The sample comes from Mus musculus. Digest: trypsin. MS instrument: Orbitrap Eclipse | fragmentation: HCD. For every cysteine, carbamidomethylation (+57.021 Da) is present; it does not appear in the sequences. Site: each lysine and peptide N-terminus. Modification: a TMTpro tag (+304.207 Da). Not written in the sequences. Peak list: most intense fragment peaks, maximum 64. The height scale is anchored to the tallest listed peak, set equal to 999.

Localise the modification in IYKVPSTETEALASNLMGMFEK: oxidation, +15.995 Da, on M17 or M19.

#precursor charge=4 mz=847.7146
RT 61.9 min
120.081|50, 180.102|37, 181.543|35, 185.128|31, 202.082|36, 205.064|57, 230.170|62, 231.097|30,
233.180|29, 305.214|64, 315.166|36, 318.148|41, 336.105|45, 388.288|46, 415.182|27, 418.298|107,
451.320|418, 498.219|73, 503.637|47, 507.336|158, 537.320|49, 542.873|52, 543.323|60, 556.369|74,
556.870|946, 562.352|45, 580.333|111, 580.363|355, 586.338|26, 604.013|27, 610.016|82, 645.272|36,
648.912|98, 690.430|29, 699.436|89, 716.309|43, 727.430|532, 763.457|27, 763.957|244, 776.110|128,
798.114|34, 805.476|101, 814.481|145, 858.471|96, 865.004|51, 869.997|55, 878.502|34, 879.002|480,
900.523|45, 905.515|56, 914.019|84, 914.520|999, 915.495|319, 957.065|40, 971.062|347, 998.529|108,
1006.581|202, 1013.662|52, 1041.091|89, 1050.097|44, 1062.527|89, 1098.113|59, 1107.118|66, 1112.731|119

The site is M17, that is, IYKVPSTETEALASNLM(+15.99)GMFEK. Judged by y4 at 858.471 and y5 at 915.495, the fit is to M17 and not to M19.

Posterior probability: 99%
Fragment matches: {"120.08": "imm. F", "185.13": "int AL", "202.08": "int SN", "205.06": "int M(+15.99)G", "231.10": "int TE", "305.21": "cleaved tag", "315.17": "int SNL", "318.15": "int LM(+15.99)G", "336.11": "int M(+15.99)GM", "415.18": "int PSTE", "418.30": "b1", "451.32": "y1", "507.34": "b3^2", "556.87": "b4^2", "562.35": "y2-18", "580.36": "y2", "645.27": "int PSTETE", "648.91": "b6^2", "690.43": "b7-18^2", "699.44": "b7^2", "727.43": "y3", "763.96": "b8^2", "805.48": "b9-18^2", "814.48": "b9^2", "858.47": "y4", "870.00": "b10-18^2", "879.00": "b10^2", "905.52": "b11-18^2", "914.52": "b11^2", "915.50": "y5", "971.06": "b12^2", "998.53": "y6-64", "1006.58": "b13^2", "1013.66": "b3", "1041.09": "b14-18^2", "1050.10": "b14^2", "1062.53": "y6", "1098.11": "b15-18^2", "1107.12": "b15^2", "1112.73": "b4"}